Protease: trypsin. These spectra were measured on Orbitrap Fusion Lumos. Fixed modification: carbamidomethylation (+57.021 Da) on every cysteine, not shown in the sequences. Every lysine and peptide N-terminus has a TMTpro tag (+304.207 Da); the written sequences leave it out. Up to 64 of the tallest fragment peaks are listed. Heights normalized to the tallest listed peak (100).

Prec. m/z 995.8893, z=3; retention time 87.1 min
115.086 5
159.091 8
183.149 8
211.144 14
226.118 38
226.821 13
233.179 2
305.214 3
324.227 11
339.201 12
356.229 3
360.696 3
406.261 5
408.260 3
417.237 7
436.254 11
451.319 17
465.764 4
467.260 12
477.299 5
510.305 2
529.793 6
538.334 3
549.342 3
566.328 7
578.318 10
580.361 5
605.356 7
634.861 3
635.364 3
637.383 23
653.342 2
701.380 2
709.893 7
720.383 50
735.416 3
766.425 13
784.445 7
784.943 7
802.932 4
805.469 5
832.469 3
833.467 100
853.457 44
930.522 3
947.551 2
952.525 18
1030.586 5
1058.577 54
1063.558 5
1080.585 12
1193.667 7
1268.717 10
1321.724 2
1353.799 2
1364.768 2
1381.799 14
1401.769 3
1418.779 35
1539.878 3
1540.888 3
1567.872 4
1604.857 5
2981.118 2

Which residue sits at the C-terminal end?
Lysine (K)

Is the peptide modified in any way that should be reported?
No modifications to list.

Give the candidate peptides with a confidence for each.
TAQDLPQPLLWPQLQVSEGEK (confidence 99%)

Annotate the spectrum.
W immonium: 159.091
internal LP-CO: 183.149
internal LP: 211.144
internal PQ: 226.118
tag ion: 305.214
internal PLL: 324.227
internal LPQ: 339.201
b1: 406.261
internal LPQP: 436.254
y1: 451.319
internal PQLQ: 467.260
b2: 477.299
internal PLLW: 510.305
internal PQPLL: 549.342
internal PQLQV: 566.328
y2: 580.361
b3: 605.356
y3: 637.383
y10-NH3++: 701.380
y10++: 709.893
b4: 720.383
internal PQPLLW: 735.416
y4: 766.425
y11++: 802.932
a5: 805.469
b5: 833.467
y5: 853.457
b6: 930.522
y6: 952.525
a7: 1030.586
b7: 1058.577
y7-NH3: 1063.558
y7: 1080.585
y8: 1193.667
b9: 1268.717
y9: 1321.724
a10: 1353.799
b10-NH3: 1364.768
b10: 1381.799
y10: 1418.779
a11: 1539.878
a11 iso1: 1540.888
b11: 1567.872
y11: 1604.857

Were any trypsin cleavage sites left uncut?
Zero missed sites.

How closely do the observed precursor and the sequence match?
The calculated m/z is 995.8895, so the error is -0.3 ppm.

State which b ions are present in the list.
b1, b2, b3, b4, b5, b6, b7, b9, b10 and b11.